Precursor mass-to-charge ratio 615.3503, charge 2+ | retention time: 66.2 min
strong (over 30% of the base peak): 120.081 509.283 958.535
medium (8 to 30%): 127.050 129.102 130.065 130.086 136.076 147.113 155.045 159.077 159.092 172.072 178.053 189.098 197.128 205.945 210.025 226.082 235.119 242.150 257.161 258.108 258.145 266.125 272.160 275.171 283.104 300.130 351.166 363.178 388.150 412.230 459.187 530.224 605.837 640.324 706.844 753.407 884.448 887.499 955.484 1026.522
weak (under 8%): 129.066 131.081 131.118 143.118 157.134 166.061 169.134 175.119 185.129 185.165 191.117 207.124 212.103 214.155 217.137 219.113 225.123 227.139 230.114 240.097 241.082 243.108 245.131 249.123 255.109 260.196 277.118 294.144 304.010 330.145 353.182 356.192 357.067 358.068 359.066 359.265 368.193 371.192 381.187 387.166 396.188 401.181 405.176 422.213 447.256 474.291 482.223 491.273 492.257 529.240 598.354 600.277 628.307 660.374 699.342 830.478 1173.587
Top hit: TGIAGGLWDVLK
Reliability: high, 90%
Theoretical neutral mass: 1228.6816 Da
Precursor error: +3.6 ppm
Bond coverage: 9 of 11
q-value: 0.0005
Protein match: Macrophage mannose receptor 1 (MRC1, P22897)
Location: 605-616
Organism: Homo sapiens
Observed mass: 1228.686 Da
Ion assignments: 129.102: y1-H2O, 130.086: y1-NH3, 131.081: a2, 147.113: y1, 159.077: b2, 159.092: W immonium, 260.196: y2, 272.160: b3, 359.265: y3, 474.291: y4, 660.374: y5, 830.478: y7, 887.499: y8, 958.535: y9

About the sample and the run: Species: Homo sapiens. Sample conditions: material: oocyte (single cell); time: germinal vesicle stage; treatment: none (immature). The protease here was trypsin. Fragmentation was carried out by HCD, with Q Exactive HF as the instrument.